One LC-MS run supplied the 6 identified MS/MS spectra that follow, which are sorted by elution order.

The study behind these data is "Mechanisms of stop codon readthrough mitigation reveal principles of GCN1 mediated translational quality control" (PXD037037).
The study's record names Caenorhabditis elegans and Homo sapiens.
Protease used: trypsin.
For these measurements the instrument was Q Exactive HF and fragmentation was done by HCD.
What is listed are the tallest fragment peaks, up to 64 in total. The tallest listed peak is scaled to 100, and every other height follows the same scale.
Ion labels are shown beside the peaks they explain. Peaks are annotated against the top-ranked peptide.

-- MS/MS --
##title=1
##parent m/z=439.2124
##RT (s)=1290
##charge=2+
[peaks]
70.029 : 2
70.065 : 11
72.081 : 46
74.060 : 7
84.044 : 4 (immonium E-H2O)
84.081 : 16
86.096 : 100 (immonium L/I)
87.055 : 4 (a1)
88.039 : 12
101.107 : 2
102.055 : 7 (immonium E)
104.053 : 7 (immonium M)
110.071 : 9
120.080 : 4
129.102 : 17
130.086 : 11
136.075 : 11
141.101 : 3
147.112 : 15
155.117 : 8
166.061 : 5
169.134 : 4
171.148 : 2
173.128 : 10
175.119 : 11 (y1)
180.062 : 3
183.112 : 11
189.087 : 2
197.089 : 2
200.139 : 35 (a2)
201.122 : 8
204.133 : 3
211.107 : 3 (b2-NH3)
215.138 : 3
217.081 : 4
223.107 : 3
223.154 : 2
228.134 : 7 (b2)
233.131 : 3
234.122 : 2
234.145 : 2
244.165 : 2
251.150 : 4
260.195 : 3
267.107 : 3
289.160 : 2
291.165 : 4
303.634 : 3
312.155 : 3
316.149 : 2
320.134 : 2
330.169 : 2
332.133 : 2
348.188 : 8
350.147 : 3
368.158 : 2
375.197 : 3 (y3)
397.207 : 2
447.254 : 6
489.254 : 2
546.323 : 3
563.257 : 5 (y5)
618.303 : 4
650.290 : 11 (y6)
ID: NLSGMAER
Probability correct: 0.90
Monoisotopic mass: 876.4124 Da; Species: Homo sapiens
Probable co-eluting peptide: LSEVVGSGK, 2+, precursor 438.24. Ions: y1 147.112, b2 201.122, y2 204.133, y3 291.165, y4 348.188, y5 447.254, y6 546.323

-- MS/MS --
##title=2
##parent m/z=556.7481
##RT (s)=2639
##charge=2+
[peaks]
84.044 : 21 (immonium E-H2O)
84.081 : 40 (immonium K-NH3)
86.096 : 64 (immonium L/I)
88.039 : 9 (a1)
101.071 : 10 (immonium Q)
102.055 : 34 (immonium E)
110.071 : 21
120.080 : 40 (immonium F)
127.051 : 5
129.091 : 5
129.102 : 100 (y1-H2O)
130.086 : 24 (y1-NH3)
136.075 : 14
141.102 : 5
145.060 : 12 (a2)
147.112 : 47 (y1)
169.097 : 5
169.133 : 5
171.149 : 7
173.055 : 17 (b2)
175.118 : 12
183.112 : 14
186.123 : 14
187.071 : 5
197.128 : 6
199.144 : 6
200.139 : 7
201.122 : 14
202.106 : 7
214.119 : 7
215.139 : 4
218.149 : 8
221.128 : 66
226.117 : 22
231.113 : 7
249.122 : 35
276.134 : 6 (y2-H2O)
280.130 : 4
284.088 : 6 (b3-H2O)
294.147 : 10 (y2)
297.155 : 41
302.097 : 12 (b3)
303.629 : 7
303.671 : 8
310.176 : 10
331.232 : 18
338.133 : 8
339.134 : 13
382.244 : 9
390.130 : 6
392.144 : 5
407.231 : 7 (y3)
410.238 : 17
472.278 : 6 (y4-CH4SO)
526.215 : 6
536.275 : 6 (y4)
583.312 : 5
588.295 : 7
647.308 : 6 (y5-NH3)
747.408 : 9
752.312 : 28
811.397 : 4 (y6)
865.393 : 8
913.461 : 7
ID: DGEFQELM[+15.9949]K
Probability correct: 0.99
Monoisotopic mass: 1111.4856 Da; Species: Homo sapiens

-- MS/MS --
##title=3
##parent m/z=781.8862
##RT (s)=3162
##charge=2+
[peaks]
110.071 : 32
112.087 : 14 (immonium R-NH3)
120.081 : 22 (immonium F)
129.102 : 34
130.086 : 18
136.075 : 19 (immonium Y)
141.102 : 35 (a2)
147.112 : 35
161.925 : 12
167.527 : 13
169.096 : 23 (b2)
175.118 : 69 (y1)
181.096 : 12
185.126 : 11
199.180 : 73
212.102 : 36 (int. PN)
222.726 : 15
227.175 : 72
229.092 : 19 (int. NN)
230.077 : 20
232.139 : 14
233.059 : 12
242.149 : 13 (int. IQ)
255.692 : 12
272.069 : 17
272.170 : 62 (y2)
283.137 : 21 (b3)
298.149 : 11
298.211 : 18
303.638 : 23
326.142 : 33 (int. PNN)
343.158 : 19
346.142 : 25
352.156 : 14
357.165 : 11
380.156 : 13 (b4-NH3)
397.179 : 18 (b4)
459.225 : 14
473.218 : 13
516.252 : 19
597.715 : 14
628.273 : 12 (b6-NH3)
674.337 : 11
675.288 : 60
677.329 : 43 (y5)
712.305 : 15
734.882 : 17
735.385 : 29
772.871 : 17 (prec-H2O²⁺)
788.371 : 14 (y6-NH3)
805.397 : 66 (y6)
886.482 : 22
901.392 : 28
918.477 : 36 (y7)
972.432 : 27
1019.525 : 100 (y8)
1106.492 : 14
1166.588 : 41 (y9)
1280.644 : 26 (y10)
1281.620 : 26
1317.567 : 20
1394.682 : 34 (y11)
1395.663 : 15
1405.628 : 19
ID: APNNFTIQNQYPR
Probability correct: 0.99
Monoisotopic mass: 1561.7637 Da; Species: Homo sapiens

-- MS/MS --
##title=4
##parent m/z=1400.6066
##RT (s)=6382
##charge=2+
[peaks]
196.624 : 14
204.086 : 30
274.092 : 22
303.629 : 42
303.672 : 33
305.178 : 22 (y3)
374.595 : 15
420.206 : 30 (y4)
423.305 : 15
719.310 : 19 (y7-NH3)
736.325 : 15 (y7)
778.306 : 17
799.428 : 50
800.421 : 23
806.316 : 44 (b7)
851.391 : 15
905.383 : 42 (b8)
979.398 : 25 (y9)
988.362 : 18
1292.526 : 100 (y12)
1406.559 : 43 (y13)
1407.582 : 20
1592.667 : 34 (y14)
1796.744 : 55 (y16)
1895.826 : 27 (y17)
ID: AVEEDDFVVGFWNPSEENC[+57.0215]GVDTGK
Probability correct: 0.90
Monoisotopic mass: 2799.1970 Da; Species: Homo sapiens

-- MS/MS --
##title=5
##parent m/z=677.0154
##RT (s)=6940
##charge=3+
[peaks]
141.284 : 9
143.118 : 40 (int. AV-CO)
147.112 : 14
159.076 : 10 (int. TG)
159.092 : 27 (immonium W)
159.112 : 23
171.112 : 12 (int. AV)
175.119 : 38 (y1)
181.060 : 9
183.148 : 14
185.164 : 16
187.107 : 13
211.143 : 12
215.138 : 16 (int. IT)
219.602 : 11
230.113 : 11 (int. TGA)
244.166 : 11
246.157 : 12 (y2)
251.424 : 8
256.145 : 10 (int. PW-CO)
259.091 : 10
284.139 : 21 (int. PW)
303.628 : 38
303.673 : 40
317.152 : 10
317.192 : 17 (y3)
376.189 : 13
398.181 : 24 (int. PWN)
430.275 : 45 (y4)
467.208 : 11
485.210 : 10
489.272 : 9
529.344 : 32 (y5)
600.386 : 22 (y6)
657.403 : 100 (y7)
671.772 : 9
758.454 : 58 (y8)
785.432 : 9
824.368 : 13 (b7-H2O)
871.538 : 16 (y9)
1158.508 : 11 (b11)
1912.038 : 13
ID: EDPWNSITSGALTGAVLAAR
Probability correct: 0.90
Monoisotopic mass: 2028.0276 Da; Species: Homo sapiens

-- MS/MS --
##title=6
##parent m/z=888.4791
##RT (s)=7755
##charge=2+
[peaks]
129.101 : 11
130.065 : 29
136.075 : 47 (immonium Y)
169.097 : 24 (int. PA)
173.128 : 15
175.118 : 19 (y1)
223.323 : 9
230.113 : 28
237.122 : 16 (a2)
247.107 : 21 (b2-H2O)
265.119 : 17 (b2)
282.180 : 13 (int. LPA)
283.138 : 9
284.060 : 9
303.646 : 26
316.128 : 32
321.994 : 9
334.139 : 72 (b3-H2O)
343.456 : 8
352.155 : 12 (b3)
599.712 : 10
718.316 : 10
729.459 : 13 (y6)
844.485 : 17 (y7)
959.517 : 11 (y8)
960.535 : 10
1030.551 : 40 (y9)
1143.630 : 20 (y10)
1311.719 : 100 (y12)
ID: YTSLPALADDILQLSR
Probability correct: 0.99
Monoisotopic mass: 1774.9465 Da; Species: Homo sapiens